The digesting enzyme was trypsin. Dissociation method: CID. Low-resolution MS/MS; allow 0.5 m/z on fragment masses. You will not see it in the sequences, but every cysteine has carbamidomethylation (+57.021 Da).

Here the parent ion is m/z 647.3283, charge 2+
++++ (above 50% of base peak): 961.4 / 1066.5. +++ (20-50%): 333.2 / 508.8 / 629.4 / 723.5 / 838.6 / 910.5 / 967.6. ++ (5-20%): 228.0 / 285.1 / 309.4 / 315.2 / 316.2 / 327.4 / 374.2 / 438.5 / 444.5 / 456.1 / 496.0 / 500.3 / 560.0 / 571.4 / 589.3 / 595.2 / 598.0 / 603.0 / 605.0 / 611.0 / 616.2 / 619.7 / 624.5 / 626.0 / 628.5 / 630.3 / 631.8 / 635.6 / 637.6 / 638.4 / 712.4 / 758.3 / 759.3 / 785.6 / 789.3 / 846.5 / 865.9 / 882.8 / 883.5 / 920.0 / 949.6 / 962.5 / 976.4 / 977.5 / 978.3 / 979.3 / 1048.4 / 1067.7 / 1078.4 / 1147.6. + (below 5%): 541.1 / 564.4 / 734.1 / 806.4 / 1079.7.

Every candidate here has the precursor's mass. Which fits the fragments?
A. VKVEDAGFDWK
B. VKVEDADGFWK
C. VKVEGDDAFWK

A fits best. Count the b and y ions that match: 14 for A, 12 for B and 11 for C.

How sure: 99%
Matched peaks: b9 (961.4), y9 (1066.5), y2 (333.2), y6 (723.5), y7 (838.6), y8 (967.6), b5 (571.4), y10 2+ (598.0), y9 isotope (1067.7), b9 isotope (962.5), y2-H2O (315.2), b6-H2O (624.5), b10 (1147.6), b3 (327.4), b3-H2O (309.4), y4 (595.2), b4-H2O (438.5), b8 (846.5), y8-H2O (949.6)